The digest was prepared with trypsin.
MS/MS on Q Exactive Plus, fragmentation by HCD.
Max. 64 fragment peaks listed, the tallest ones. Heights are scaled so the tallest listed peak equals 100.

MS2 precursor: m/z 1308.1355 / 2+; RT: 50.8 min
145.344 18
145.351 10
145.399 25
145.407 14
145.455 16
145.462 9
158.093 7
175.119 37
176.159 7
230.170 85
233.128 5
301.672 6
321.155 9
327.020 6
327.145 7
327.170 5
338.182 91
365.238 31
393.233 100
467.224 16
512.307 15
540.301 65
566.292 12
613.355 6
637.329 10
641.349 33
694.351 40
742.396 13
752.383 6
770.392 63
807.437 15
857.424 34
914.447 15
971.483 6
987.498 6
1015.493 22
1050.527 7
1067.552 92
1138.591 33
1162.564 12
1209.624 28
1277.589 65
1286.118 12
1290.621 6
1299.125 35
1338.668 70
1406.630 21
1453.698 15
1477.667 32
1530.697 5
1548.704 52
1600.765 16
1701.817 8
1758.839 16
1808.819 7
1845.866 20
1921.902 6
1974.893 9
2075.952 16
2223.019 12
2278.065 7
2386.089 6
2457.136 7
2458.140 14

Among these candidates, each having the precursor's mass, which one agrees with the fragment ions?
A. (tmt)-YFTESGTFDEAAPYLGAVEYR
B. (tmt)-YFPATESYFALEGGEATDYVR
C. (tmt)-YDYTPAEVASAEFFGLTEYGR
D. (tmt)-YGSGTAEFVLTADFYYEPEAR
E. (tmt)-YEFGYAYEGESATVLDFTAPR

A, namely (tmt)-YFTESGTFDEAAPYLGAVEYR.

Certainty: 99%
Peaks accounted for:
ion	m/z
b1	393.233
y9	1067.552
y2	338.182
tag ion	230.170
y12	1338.668
b2	540.301
b9	1277.589
b4	770.392
b12	1548.704
y6	694.351
y1	175.119
precursor-H2O 2+	1299.125
b5	857.424
y10	1138.591
b3	641.349
b11	1477.667
a1	365.238
y11	1209.624
b7	1015.493
b10	1406.630
y17	1845.866
y3	467.224
y14	1600.765
y16	1758.839
y19	2075.952
y7	807.437
y13	1453.698
b6	914.447
a2	512.307
a4	742.396
y20	2223.019
y4	566.292
b8	1162.564
y5	637.329
y2-NH3	321.155
y18	1974.893
y15	1701.817
y9-NH3	1050.527
b14	1808.819
b19	2278.065
y1-NH3	158.093
a3	613.355
b4-H2O	752.383
a7	987.498
b15	1921.902
b12-H2O	1530.697